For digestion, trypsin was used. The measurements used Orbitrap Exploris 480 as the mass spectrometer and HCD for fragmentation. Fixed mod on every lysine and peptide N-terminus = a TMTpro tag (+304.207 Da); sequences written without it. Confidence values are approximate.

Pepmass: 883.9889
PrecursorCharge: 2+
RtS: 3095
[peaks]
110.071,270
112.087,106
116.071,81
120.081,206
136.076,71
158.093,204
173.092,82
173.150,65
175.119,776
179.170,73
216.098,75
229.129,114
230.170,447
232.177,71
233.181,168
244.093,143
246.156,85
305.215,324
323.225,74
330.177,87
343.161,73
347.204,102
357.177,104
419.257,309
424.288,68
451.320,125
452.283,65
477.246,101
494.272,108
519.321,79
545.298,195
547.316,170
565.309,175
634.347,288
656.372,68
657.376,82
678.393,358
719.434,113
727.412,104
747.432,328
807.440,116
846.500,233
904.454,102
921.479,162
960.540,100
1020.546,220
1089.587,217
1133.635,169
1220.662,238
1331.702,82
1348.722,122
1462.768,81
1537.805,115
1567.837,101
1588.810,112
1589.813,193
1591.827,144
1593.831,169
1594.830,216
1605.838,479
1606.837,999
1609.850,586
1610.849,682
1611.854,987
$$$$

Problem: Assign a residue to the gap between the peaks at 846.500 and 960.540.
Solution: Observed 114.040, residue mass 114.043, matched to asparagine (N).

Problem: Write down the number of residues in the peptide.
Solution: Its length is 13 residues.

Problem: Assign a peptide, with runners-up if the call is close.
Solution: NQSLVNELAFTAR [99%]

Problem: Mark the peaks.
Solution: 112.087 = R-NH3 immonium; 120.081 = F immonium; 158.093 = y1-NH3; 175.119 = y1; 229.129 = y2-NH3; 246.156 = y2; 305.215 = cleaved tag; 330.177 = y3-NH3; 343.161 = int VNE; 347.204 = y3; 357.177 = int NEL; 419.257 = b1; 477.246 = y4-NH3; 494.272 = y4; 519.321 = a2; 547.316 = b2; 565.309 = y5; 634.347 = b3; 678.393 = y6; 719.434 = a4; 747.432 = b4; 807.440 = y7; 846.500 = b5; 904.454 = y8-NH3; 921.479 = y8; 960.540 = b6; 1020.546 = y9; 1089.587 = b7; 1133.635 = y10; 1220.662 = y11; 1331.702 = y12-NH3; 1348.722 = y12